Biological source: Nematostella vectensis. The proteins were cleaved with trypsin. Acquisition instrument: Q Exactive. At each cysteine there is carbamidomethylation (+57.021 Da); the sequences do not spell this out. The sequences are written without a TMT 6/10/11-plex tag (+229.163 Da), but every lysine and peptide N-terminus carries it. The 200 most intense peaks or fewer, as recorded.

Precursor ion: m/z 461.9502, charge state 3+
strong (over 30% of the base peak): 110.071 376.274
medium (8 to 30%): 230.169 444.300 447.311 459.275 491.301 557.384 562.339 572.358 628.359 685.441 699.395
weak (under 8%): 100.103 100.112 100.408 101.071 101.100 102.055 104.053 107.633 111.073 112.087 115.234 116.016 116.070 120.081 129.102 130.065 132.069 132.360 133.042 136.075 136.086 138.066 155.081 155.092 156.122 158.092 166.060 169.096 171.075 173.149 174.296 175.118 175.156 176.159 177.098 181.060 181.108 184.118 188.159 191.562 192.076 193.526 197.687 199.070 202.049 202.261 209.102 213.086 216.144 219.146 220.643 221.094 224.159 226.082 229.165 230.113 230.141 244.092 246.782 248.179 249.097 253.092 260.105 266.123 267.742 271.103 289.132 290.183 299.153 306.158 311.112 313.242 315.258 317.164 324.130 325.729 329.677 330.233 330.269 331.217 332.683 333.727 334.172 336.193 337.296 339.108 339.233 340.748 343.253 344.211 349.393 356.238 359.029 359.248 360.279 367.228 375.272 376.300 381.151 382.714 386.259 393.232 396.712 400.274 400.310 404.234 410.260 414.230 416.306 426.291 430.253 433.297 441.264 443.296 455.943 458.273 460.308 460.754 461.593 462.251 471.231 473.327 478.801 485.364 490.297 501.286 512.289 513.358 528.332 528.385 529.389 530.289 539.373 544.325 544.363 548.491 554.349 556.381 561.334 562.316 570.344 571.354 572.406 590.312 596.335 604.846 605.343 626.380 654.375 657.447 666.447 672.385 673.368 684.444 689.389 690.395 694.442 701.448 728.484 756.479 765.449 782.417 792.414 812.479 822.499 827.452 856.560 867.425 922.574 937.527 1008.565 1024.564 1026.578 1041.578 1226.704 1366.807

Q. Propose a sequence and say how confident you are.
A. ITIHQDAK 0.99

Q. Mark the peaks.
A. 376.27 [y1], 447.31 [y2], 224.16 [y2++], 562.34 [y3], 690.40 [y4], 827.45 [y5], 414.23 [y5++], 1041.58 [y7], 343.25 [b1], 444.30 [b2], 557.38 [b3], 694.44 [b4], 822.50 [b5], 937.53 [b6], 1008.57 [b7], 359.25 [y1-NH3], 544.33 [y3-H2O], 672.39 [y4-H2O], 673.37 [y4-NH3], 1024.56 [y7-NH3], 512.29 [y7-H2O++], 426.29 [b2-H2O], 539.37 [b3-H2O], 315.26 [a1], 416.31 [a2], 529.39 [a3], 666.45 [a4], 455.94 [p-H2O+++], 244.09 [int(QD)], 266.12 [int(HQ)], 381.15 [int(HQD)], 101.07 [immonium Q], 110.07 [immonium H], 230.17 [cleaved tag], 111.07 [immonium H 13C]

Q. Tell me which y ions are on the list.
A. y1, y2, y3, y4, y5 and y7.

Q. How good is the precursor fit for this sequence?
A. The theoretical m/z is 461.9502, which gives an error of 0.0 ppm.

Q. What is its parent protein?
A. Mab21-like 2 (NEMVEDRAFT_v1g242056, A7S0T1), residues 17 to 24.

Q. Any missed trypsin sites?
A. There are none.